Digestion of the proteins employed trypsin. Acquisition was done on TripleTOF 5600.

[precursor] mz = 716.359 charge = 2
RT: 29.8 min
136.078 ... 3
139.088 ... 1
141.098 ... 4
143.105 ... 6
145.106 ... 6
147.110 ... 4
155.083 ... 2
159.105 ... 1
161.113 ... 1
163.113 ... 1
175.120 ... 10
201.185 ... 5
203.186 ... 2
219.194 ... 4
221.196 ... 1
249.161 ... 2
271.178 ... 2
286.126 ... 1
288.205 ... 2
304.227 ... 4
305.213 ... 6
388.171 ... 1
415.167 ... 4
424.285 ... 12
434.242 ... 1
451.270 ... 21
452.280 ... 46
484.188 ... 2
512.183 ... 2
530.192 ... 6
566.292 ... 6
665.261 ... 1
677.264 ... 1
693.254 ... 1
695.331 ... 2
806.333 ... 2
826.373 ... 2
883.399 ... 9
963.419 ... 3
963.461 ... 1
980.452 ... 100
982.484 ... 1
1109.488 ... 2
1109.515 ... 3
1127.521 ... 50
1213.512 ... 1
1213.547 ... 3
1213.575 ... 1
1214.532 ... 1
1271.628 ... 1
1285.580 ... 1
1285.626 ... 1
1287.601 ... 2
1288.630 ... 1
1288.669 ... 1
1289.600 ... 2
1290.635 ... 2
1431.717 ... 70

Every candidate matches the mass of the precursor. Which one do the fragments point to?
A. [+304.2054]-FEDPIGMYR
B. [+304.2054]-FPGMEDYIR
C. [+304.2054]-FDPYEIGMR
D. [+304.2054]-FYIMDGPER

Candidate B.

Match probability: 0.99
What each peak is:
  136.078 imm(Y)
  155.083 PG internal
  175.120 y1
  271.178 y2-NH3
  288.205 y2
  305.213 whole tag
  415.167 PGME internal
  424.285 a1
  434.242 y3-NH3
  451.270 y3
  452.280 b1
  530.192 PGMED internal
  566.292 y4
  693.254 PGMEDY internal
  695.331 y5
  826.373 y6
  883.399 y7
  963.419 y8-NH3
  963.461 b6-H2O
  980.452 y8
  1431.717 precursor